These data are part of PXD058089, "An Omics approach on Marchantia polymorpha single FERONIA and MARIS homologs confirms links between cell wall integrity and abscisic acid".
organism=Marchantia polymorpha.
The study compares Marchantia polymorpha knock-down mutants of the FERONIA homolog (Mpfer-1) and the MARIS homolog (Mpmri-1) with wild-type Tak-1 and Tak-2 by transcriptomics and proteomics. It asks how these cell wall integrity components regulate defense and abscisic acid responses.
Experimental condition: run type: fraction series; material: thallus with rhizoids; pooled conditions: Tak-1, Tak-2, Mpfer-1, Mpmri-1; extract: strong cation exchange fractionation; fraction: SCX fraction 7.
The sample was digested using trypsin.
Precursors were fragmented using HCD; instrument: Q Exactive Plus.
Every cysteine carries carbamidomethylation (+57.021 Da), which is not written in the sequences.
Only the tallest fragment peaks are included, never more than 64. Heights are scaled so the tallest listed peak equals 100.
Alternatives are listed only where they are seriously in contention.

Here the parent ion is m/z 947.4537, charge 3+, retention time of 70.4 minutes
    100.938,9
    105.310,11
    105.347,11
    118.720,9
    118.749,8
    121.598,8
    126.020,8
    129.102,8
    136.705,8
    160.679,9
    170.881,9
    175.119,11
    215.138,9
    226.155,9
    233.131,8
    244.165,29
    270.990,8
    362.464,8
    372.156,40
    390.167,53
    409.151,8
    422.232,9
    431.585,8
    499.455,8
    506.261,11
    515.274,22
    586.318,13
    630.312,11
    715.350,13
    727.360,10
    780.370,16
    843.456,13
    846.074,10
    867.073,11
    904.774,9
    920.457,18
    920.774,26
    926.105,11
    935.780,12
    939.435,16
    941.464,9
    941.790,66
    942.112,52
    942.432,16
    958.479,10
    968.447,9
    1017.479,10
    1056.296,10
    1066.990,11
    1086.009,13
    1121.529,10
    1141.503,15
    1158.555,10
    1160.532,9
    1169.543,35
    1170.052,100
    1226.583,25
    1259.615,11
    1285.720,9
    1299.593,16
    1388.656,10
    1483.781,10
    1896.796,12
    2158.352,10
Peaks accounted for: 129.102 is y1-H2O, 215.138 is a2, 226.155 is y2-H2O, 244.165 is y2, 372.156 is b3-H2O, 390.167 is b3, 422.232 is y8++, 506.261 is y10-H2O++, 515.274 is y5, 586.318 is y6, 630.312 is y12++, 715.350 is y7, 843.456 is y8, 941.464 is precursor-H2O+++, 941.790 is precursor-NH3+++, 958.479 is y9, 1158.555 is y11, 1160.532 is y22-H2O++, 1169.543 is y22++, 1259.615 is y12, 1299.593 is y24++, 1388.656 is y13
Suggested sequence: EIM(ox)LPAHVEESVTETEADKEAPSSPK (0.90)
Modifications: oxidation on M3
Molecular formula: C120H194N30O47S
Monoisotopic mass: 2839.3433 Da
Share of listed intensity explained: 41%
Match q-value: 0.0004
Species: Marchantia polymorpha
Measured neutral mass: 2839.339 Da
Residues the ladder does not order: E1-I2, P5-T13, E16-A17, P22-S24, P25-K26